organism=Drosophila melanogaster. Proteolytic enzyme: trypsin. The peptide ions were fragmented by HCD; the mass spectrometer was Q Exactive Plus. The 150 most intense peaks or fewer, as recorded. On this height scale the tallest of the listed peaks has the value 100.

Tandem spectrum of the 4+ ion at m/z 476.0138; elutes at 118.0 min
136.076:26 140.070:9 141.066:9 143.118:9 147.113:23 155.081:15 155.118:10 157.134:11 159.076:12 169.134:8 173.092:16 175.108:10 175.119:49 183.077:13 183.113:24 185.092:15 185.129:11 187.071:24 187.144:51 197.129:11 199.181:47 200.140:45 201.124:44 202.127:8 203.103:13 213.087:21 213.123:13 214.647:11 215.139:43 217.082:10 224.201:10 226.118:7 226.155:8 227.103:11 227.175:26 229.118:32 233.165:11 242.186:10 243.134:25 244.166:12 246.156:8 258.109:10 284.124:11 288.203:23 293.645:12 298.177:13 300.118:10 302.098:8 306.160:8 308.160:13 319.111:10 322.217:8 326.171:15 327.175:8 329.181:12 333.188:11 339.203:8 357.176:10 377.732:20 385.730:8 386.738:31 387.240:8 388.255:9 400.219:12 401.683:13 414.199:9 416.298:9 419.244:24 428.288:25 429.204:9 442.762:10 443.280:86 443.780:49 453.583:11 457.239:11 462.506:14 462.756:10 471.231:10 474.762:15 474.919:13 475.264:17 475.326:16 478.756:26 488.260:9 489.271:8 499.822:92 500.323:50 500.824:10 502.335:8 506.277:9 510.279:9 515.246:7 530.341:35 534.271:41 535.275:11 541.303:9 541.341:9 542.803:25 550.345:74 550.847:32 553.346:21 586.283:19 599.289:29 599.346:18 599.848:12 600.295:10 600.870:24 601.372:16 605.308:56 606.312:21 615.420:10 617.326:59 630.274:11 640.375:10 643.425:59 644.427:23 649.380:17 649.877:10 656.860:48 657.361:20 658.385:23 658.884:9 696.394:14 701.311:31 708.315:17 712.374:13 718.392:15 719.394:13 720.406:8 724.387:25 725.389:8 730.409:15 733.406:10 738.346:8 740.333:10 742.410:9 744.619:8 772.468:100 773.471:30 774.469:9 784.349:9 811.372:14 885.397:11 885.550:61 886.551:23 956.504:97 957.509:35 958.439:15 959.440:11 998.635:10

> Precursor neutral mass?
First m/z − 1.00728, then × 4: 1900.026 Da.

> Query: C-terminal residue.
Arginine (R).

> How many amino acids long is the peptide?
17 residues.

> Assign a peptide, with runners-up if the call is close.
{"AKEAGEDTTLIELNKLR": "very high"}

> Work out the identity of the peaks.
y1 175.119
b2-NH3 183.113
b2 200.140
EAG internal 258.109
y2 288.203
b6++ 293.645
GED internal 302.098
y5++ 322.217
b3 329.181
ELN internal 357.176
y6-H2O++ 377.732
y6++ 386.738
y6++ isotope 387.240
b4 400.219
b8++ 401.683
y3 416.298
y7++ 443.280
y7++ isotope 443.780
b5 457.239
y8++ 499.822
y8++ isotope 500.323
y8++ 2nd isotope 500.824
y4 530.341
y9-H2O++ 541.341
y9++ 550.345
y9++ isotope 550.847
b6 586.283
y10++ 600.870
y10++ isotope 601.372
y5 643.425
y5 isotope 644.427
y11-H2O++ 649.380
y11-H2O++ isotope 649.877
y11++ 658.385
y11++ isotope 658.884
b7 701.311
y13-H2O++ 742.410
y6 772.468
y6 isotope 773.471
y6 2nd isotope 774.469
b8-H2O 784.349
b9-H2O 885.397
y7 885.550
y7 isotope 886.551
y8 998.635

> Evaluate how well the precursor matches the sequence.
-0.2 ppm, based on a calculated m/z of 476.0139.

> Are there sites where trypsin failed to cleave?
The count is 2, after K2 and K15.